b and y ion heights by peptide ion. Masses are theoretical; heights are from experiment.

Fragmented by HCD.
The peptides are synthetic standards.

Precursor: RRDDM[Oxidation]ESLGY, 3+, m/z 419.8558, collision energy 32
1. 182.081 = 1.00 (y1+)
2. 214.622 = 0.03 (b3++)
3. 239.103 = 0.36 (y2+)
4. 272.135 = 0.38 (b4++)
5. 313.210 = 0.03 (b2+)
6. 345.653 = 0.08 (b5++)
7. 410.174 = 0.28 (b6++)
8. 428.236 = 0.03 (b3+)
9. 453.690 = 0.67 (b7++)
10. 510.232 = 0.12 (b8++)
11. 538.743 = 0.34 (b9++)
12. 543.263 = 0.07 (b4+)
13. 906.373 = 0.01 (b7+)

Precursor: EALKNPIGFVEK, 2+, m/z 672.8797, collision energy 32
1. 147.113 = 0.26 (y1+)
2. 201.087 = 0.37 (b2+)
3. 276.155 = 0.19 (y2+)
4. 314.171 = 0.08 (b3+)
5. 375.224 = 0.16 (y3+)
6. 395.229 = 0.01 (y7++)
7. 442.266 = 0.04 (b4+)
8. 516.298 = 0.16 (y9++)
9. 522.292 = 0.07 (y4+)
10. 556.309 = 0.20 (b5+)
11. 572.840 = 0.09 (y10++)
12. 579.314 = 0.31 (y5+)
13. 608.358 = 0.06 (y11++)
14. 692.398 = 0.07 (y6+)
15. 766.446 = 0.04 (b7+)
16. 789.451 = 1.00 (y7+)
17. 823.467 = 0.06 (b8+)
18. 903.493 = 0.69 (y8+)
19. 970.536 = 0.09 (b9+)
20. 1031.588 = 0.23 (y9+)
21. 1069.604 = 0.07 (b10+)
22. 1144.672 = 0.06 (y10+)
23. 1198.647 = 0.01 (b11+)

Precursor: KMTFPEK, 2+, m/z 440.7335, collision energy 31
1. 147.113 = 0.29 (y1+)
2. 260.143 = 0.04 (b2+)
3. 276.155 = 0.07 (y2+)
4. 361.190 = 0.02 (b3+)
5. 373.208 = 1.00 (y3+)
6. 508.259 = 0.12 (b4+)
7. 520.277 = 0.16 (y4+)
8. 605.312 = 0.02 (b5+)
9. 621.324 = 0.26 (y5+)
10. 734.354 = 0.10 (b6+)
11. 752.365 = 0.42 (y6+)

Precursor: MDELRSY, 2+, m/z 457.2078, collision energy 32
1. 182.081 = 0.05 (y1+)
2. 247.075 = 0.14 (b2+)
3. 269.113 = 0.03 (y2+)
4. 376.117 = 0.03 (b3+)
5. 425.214 = 0.11 (y3+)
6. 538.298 = 0.37 (y4+)
7. 645.302 = 0.02 (b5+)
8. 667.341 = 0.55 (y5+)
9. 782.368 = 1.00 (y6+)

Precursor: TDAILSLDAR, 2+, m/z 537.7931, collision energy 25
1. 217.082 = 0.28 (b2+)
2. 246.156 = 0.12 (y2+)
3. 288.119 = 0.61 (b3+)
4. 337.695 = 0.01 (y6++)
5. 361.183 = 0.05 (y3+)
6. 401.203 = 0.29 (b4+)
7. 429.756 = 0.02 (y8++)
8. 474.267 = 0.09 (y4+)
9. 514.287 = 0.08 (b5+)
10. 561.299 = 0.58 (y5+)
11. 601.319 = 0.02 (b6+)
12. 674.383 = 1.00 (y6+)
13. 787.467 = 0.22 (y7+)
14. 858.504 = 0.28 (y8+)
15. 973.531 = 0.02 (y9+)

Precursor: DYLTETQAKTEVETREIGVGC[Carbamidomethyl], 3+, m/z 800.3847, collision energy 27
1. 179.048 = 0.72 (y1+)
2. 236.070 = 1.00 (y2+)
3. 279.098 = 0.49 (b2+)
4. 335.138 = 0.04 (y3+)
5. 493.229 = 0.09 (b4+)
6. 634.286 = 0.04 (y6+)
7. 774.888 = 0.04 (y14++)
8. 883.434 = 0.04 (b15++)
9. 889.441 = 0.17 (y16++)
10. 891.435 = 0.12 (y8+)
11. 947.955 = 0.16 (b16++)
12. 953.962 = 0.18 (y17++)
13. 1004.497 = 0.80 (b17++)
14. 1020.478 = 0.11 (y9+)
15. 1033.008 = 0.23 (b18++)
16. 1061.028 = 0.24 (y19++)
17. 1082.542 = 0.51 (b19++)
18. 1111.053 = 0.15 (b20++)
19. 1119.546 = 0.08 (y10+)

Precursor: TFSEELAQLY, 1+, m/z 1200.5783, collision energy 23
1. 423.224 = 0.06 (y3+)
2. 465.198 = 0.02 (b4+)
3. 494.261 = 0.03 (y4+)
4. 594.241 = 0.10 (b5+)
5. 607.345 = 0.07 (y5+)
6. 707.325 = 0.27 (b6+)
7. 736.388 = 0.03 (y6+)
8. 778.362 = 0.40 (b7+)
9. 865.430 = 0.01 (y7+)
10. 906.420 = 0.70 (b8+)
11. 952.462 = 0.03 (y8+)
12. 1019.504 = 1.00 (b9+)

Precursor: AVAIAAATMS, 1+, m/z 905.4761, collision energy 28
1. 171.113 = 0.16 (b2+)
2. 237.090 = 0.07 (y2+)
3. 242.150 = 0.72 (b3+)
4. 338.138 = 0.06 (y3+)
5. 355.234 = 0.45 (b4+)
6. 426.271 = 0.70 (b5+)
7. 480.212 = 0.05 (y5+)
8. 497.308 = 1.00 (b6+)
9. 551.249 = 0.05 (y6+)
10. 568.345 = 0.46 (b7+)
11. 664.333 = 0.02 (y7+)
12. 669.393 = 0.27 (b8+)
13. 800.433 = 0.09 (b9+)

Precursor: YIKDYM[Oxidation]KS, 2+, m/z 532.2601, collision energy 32
1. 234.145 = 0.22 (y2+)
2. 277.155 = 0.21 (b2+)
3. 381.180 = 0.07 (y3+)
4. 394.186 = 0.25 (y6++)
5. 450.728 = 0.20 (y7++)
6. 520.277 = 0.12 (b4+)
7. 544.244 = 0.12 (y4+)
8. 659.271 = 0.32 (y5+)
9. 683.340 = 0.14 (b5+)
10. 787.365 = 1.00 (y6+)
11. 830.375 = 0.07 (b6+)
12. 900.450 = 0.08 (y7+)

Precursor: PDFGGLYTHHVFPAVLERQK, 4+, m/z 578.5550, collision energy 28
1. 147.113 = 0.10 (y1+)
2. 213.087 = 0.86 (b2+)
3. 216.140 = 0.10 (y3++)
4. 280.661 = 0.02 (y4++)
5. 337.203 = 0.20 (y5++)
6. 360.155 = 0.14 (b3+)
7. 386.737 = 0.14 (y6++)
8. 431.272 = 0.10 (y3+)
9. 441.923 = 0.14 (y11+++)
10. 457.888 = 0.08 (b12+++)
11. 470.782 = 0.70 (y8++)
12. 487.609 = 0.10 (y12+++)
13. 490.238 = 0.08 (b13+++)
14. 513.917 = 0.06 (b14+++)
15. 521.291 = 0.06 (y13+++)
16. 544.317 = 0.26 (y9++)
17. 560.315 = 0.40 (y4+)
18. 563.259 = 0.22 (b10++)
19. 575.646 = 0.02 (y14+++)
20. 587.282 = 0.06 (b6+)
21. 593.851 = 0.14 (y10++)
22. 612.793 = 0.22 (b11++)
23. 632.348 = 0.18 (y16+++)
24. 651.355 = 0.66 (y17+++)
25. 662.380 = 0.34 (y11++)
26. 673.399 = 0.82 (y5+)
27. 686.328 = 0.64 (b12++)
28. 700.378 = 1.00 (y18+++)
29. 722.369 = 0.06 (b19+++)
30. 730.910 = 0.14 (y12++)
31. 734.854 = 0.06 (b13++)
32. 738.720 = 0.76 (y19+++)
33. 770.373 = 0.54 (b14++)
34. 772.468 = 0.32 (y6+)
35. 781.434 = 0.16 (y13++)
36. 819.907 = 0.16 (b15++)
37. 843.505 = 0.16 (y7+)
38. 851.393 = 0.02 (b8+)
39. 862.965 = 0.20 (y14++)
40. 940.557 = 0.48 (y8+)
41. 948.018 = 0.08 (y16++)
42. 976.529 = 0.28 (y17++)
43. 988.452 = 0.10 (b9+)
44. 1087.626 = 0.14 (y9+)

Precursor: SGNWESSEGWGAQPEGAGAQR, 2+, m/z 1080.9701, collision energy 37
1. 145.061 = 0.04 (b2+)
2. 175.119 = 0.21 (y1+)
3. 259.104 = 0.17 (b3+)
4. 303.178 = 0.04 (y2+)
5. 374.215 = 0.04 (y3+)
6. 431.236 = 0.18 (y4+)
7. 445.183 = 0.07 (b4+)
8. 502.273 = 0.05 (y5+)
9. 559.295 = 0.41 (y6+)
10. 574.226 = 0.04 (b5+)
11. 688.337 = 0.05 (y7+)
12. 785.390 = 1.00 (y8+)
13. 913.449 = 0.17 (y9+)
14. 984.486 = 0.16 (y10+)
15. 1041.507 = 0.59 (y11+)
16. 1177.454 = 0.02 (b11+)
17. 1227.587 = 0.15 (y12+)
18. 1284.608 = 0.39 (y13+)
19. 1413.651 = 0.12 (y14+)
20. 1500.683 = 0.10 (y15+)
21. 1587.715 = 0.23 (y16+)
22. 1716.757 = 0.08 (y17+)

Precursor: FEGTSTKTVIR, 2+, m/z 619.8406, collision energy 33
1. 175.119 = 0.56 (y1+)
2. 277.118 = 0.49 (b2+)
3. 288.203 = 0.12 (y2+)
4. 334.140 = 0.17 (b3+)
5. 387.271 = 0.07 (y3+)
6. 402.751 = 0.12 (y7++)
7. 435.187 = 0.08 (b4+)
8. 453.274 = 0.16 (y8++)
9. 481.785 = 1.00 (y9++)
10. 488.319 = 0.44 (y4+)
11. 546.306 = 0.47 (y10++)
12. 616.414 = 0.24 (y5+)
13. 717.462 = 0.31 (y6+)
14. 804.494 = 0.62 (y7+)
15. 905.541 = 0.15 (y8+)
16. 962.563 = 0.95 (y9+)
17. 1091.605 = 0.10 (y10+)